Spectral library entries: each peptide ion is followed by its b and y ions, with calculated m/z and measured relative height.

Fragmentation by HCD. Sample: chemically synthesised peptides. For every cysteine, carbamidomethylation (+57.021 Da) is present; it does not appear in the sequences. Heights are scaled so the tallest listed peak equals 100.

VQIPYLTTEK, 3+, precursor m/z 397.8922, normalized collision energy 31
147.113 (38.5) <y1>
228.134 (100.0) <b2>
276.155 (14.1) <y2>
341.218 (17.5) <b3>
377.203 (23.0) <y3>
438.271 (14.5) <b4>
478.251 (21.5) <y4>

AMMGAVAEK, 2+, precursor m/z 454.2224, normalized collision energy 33
147.113 (16.8) <y1>
203.085 (35.1) <b2>
276.155 (17.9) <y2>
347.193 (44.1) <y3>
353.184 (2.1) <y7 2+>
391.147 (1.7) <b4>
446.261 (16.4) <y4>
462.184 (0.5) <b5>
517.298 (10.5) <y5>
574.320 (82.5) <y6>
705.360 (100.0) <y7>
836.400 (5.2) <y8>

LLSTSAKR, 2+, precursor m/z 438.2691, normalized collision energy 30
175.119 (14.2) <y1>
227.175 (30.1) <b2>
325.185 (19.9) <y6 2+>
381.727 (12.6) <y7 2+>
562.331 (6.1) <y5>
649.363 (100.0) <y6>
762.447 (5.2) <y7>

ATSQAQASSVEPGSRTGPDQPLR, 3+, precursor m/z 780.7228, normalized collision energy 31
173.092 (14.3) <b2>
175.119 (2.7) <y1>
388.183 (7.5) <b4>
459.220 (13.3) <b5>
513.314 (31.0) <y4>
587.278 (5.6) <b6>
640.839 (43.2) <y12 2+>
658.315 (4.7) <b7>
705.360 (15.8) <y13 2+>
754.894 (14.8) <y14 2+>
798.410 (31.6) <y15 2+>
841.926 (83.0) <y16 2+>
877.445 (100.0) <y17 2+>
941.474 (80.7) <y18 2+>
976.993 (77.8) <y19 2+>
1041.022 (6.0) <y20 2+>
1084.538 (18.1) <y21 2+>

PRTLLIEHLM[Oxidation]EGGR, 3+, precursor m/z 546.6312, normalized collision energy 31
175.119 (12.2) <y1>
254.161 (6.1) <b2>
289.162 (17.7) <y3>
291.192 (4.5) <b5 2+>
339.666 (4.8) <y6 2+>
347.734 (2.2) <b6 2+>
408.195 (39.5) <y7 2+>
412.255 (9.2) <b7 2+>
418.204 (22.5) <y4>
468.293 (4.8) <b4>
472.716 (7.1) <y8 2+>
480.785 (100.0) <b8 2+>
529.258 (6.3) <y9 2+>
537.327 (26.7) <b9 2+>
565.240 (51.2) <y5>
581.377 (34.9) <b5>
585.800 (2.2) <y10 2+>
610.845 (15.7) <b10 2+>
642.342 (3.4) <y11 2+>
675.366 (5.0) <b11 2+>
678.324 (39.9) <y6>
692.866 (6.8) <y12 2+>
694.461 (27.3) <b6>
732.387 (6.3) <b13 2+>
815.383 (11.6) <y7>
823.504 (91.7) <b7>
944.425 (6.7) <y8>
960.562 (12.2) <b8>

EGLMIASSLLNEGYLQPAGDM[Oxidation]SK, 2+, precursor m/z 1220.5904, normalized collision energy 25
300.155 (9.5) <b3>
381.180 (3.9) <y3>
431.196 (7.7) <b4>
544.280 (6.6) <b5>
553.229 (8.5) <y5>
615.317 (15.5) <b6>
702.349 (2.9) <b7>
721.319 (100.0) <y7>
789.381 (3.9) <b8>
849.377 (15.9) <y8>
902.465 (7.5) <b9>
962.461 (13.0) <y9>
1005.496 (4.5) <y19 2+>
1015.549 (5.9) <b10>
1182.546 (19.5) <y11>
1258.635 (8.6) <b12>
1311.589 (10.6) <y12>
1425.631 (20.6) <y13>
1538.716 (13.2) <y14>
1591.804 (4.5) <b15>
1719.862 (5.4) <b16>
1738.832 (3.8) <y16>
1825.864 (6.7) <y17>
1896.901 (5.2) <y18>

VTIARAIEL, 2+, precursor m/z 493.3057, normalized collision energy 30
132.102 (24.6) <y1>
201.123 (31.4) <b2>
261.145 (4.2) <y2>
306.695 (2.0) <b6 2+>
363.237 (1.7) <b7 2+>
393.248 (2.4) <y7 2+>
601.367 (7.4) <y5>
612.383 (10.3) <b6>
672.404 (42.2) <y6>
725.467 (30.9) <b7>
785.488 (100.0) <y7>
854.509 (27.6) <b8>
886.536 (50.3) <y8>

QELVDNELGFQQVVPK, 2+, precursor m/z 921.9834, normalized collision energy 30
147.113 (16.5) <y1>
244.166 (100.0) <y2>
258.108 (40.1) <b2>
343.234 (22.4) <y3>
371.193 (40.5) <b3>
442.302 (5.7) <y4>
470.261 (4.8) <b4>
570.361 (5.0) <y5>
698.420 (4.9) <y6>
845.488 (6.9) <y7>
902.509 (27.9) <y8>
941.457 (6.5) <b8>
998.479 (4.4) <b9>
1015.594 (13.9) <y9>
1144.636 (5.9) <y10>
1258.679 (6.5) <y11>
1373.706 (20.7) <y12>
1472.774 (8.7) <y13>